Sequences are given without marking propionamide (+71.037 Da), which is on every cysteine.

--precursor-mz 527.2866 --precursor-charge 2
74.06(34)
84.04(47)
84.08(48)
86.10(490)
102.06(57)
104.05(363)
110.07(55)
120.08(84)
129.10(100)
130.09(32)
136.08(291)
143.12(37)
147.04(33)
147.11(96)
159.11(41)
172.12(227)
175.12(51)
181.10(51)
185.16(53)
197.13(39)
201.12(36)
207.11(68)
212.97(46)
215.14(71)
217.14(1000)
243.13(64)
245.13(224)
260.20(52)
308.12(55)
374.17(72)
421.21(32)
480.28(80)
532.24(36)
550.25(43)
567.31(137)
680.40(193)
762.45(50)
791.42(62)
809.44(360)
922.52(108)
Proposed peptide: MLELSGYLK - 0.99
Modified residues: none
Chemical formula: C48H80N10O14S
Theoretical neutral mass: 1052.5576 Da
Intensity explained: 81%
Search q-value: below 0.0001
From protein: Lambda-crystallin homolog (CRYL1, Q8SPX7)
Residues: 58-66
Species: Bos taurus
Order not fixed by the main ion series: G6-Y7
Annotated peaks: 84.04 (imm(E-H2O)) | 84.08 (imm(K-NH3)) | 86.10 (imm(L/I)) | 102.06 (imm(E)) | 104.05 (imm(M)) | 129.10 (y1-H2O) | 130.09 (y1-NH3) | 136.08 (imm(Y)) | 147.11 (y1) | 201.12 (LS internal) | 215.14 (LE-CO internal) | 217.14 (a2) | 243.13 (LE internal) | 245.13 (b2) | 260.20 (y2) | 308.12 (SGY internal) | 374.17 (b3) | 421.21 (LSGY internal) | 480.28 (y4) | 567.31 (y5) | 680.40 (y6) | 791.42 (y7-H2O) | 809.44 (y7) | 922.52 (y8)

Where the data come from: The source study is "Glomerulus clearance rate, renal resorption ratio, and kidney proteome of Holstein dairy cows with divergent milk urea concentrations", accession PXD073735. organism=Bos taurus. Conditions of this sample: strain: German Holstein; material: kidney cortex and medulla; medium: total mixed ration, 15% crude protein. The proteins had been digested by trypsin. Acquisition instrument: Q Exactive HF.